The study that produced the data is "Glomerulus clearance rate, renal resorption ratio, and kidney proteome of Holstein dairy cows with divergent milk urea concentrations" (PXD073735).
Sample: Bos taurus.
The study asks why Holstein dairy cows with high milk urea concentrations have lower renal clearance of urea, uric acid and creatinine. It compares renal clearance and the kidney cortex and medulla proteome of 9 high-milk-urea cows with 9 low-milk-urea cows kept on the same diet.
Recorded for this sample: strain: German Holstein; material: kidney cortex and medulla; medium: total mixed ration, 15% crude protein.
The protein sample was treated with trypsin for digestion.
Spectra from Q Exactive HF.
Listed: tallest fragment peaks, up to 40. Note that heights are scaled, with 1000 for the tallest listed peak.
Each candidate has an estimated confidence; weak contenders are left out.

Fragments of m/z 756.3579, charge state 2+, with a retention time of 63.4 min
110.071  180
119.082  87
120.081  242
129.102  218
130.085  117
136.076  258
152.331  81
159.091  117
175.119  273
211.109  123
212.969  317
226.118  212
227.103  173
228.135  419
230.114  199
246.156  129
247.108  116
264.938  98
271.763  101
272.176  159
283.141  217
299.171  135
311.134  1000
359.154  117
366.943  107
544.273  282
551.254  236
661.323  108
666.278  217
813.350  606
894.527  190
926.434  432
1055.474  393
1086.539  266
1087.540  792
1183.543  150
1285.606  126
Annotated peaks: imm. F (120.081); imm. W (159.091); y1 (175.119); b2-NH3 (211.109); b2 (228.135); y2 (246.156); TQE internal (359.154); y4 (551.254); y5 (666.278); y6 (813.350); y7 (926.434); y8 (1055.474); y9 (1183.543)
Matches: {"LNTQEIFDDW[Trp->Kynurenin]AR": "very likely, 85%", "something unlisted": "long shot, 15%"}
Mods: oxidation to kynurenine on W10; Elemental formula: C66H98N18O23; Theoretical neutral mass: 1510.7052 Da; Precursor mass error: -2.6 ppm; Precursor neutral mass: 1510.701 Da; Order taken from the database: L1-N2, D9-W10